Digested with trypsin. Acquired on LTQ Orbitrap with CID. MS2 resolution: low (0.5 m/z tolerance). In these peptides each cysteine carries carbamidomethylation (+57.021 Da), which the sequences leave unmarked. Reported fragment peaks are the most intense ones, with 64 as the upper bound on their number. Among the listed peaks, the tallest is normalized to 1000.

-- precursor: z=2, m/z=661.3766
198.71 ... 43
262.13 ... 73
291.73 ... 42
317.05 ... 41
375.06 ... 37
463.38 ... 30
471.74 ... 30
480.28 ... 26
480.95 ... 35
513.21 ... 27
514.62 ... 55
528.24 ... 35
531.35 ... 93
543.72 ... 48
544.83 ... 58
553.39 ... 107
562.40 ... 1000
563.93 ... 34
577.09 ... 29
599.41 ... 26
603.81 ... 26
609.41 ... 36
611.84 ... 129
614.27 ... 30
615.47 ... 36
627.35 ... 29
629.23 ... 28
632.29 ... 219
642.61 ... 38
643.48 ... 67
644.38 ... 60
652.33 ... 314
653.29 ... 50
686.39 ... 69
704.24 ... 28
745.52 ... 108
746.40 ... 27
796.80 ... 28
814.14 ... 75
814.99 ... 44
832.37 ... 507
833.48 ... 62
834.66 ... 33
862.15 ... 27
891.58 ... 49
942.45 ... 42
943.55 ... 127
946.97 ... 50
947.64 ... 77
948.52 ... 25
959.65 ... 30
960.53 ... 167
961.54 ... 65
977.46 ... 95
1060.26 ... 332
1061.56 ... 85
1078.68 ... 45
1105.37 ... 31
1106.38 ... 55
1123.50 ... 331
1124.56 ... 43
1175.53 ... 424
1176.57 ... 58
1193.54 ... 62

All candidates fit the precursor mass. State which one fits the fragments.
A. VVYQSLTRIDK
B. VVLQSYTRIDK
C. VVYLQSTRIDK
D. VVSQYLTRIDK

Select A (VVYQSLTRIDK). For the b and y ions, the match counts are 17 for A, 12 for B, 15 for C and 14 for D.

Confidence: 99%
Peak labels: y2 at 262.13, y3 at 375.06, y4-H2O at 513.21, y4 at 531.35, y9-H2O^2+ at 553.39, y9^2+ at 562.40, y10^2+ at 611.84, y5-H2O at 614.27, y5 at 632.29, precursor-H2O^2+ at 652.33, y6 at 745.52, y6 isotope at 746.40, y7 at 832.37, y7 isotope at 833.48, y8-H2O at 942.45, y8-NH3 at 943.55, b8 at 947.64, b8 isotope at 948.52, y8 at 960.53, y8 isotope at 961.54, y9 at 1123.50, y9 isotope at 1124.56, b10 at 1175.53, b10 isotope at 1176.57